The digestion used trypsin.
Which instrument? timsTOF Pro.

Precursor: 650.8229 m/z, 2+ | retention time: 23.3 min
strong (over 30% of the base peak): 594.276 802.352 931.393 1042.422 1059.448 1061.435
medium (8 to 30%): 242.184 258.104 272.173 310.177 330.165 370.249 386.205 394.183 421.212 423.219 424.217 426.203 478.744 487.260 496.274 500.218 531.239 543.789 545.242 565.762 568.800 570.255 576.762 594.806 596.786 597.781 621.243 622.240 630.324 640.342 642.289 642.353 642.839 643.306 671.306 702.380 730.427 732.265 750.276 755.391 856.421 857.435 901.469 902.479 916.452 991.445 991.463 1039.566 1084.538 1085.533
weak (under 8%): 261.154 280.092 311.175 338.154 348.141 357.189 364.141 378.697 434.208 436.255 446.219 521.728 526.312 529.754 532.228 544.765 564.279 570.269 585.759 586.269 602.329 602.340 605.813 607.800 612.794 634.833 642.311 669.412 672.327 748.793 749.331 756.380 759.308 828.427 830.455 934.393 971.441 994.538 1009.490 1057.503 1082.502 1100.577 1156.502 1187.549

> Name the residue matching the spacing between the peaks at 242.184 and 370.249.
The peaks are 128.065 apart, matching glutamine (Q) with residue mass 128.059.

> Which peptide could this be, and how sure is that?
IKQEMTMEYK - 99%

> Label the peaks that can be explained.
b2 at 242.184 | y2 at 310.177 | b6-H2O^2+ at 357.189 | b3 at 370.249 | internal KQE at 386.205 | y3-H2O at 421.212 | y4 at 570.255 | y9-NH3^2+ at 585.759 | y9^2+ at 594.276 | b5 at 630.324 | precursor-NH3^2+ at 642.311 | y5 at 671.306 | y6 at 802.352 | y7 at 931.393 | b8 at 991.463 | y8-NH3 at 1042.422 | y8 at 1059.448 | y9 at 1187.549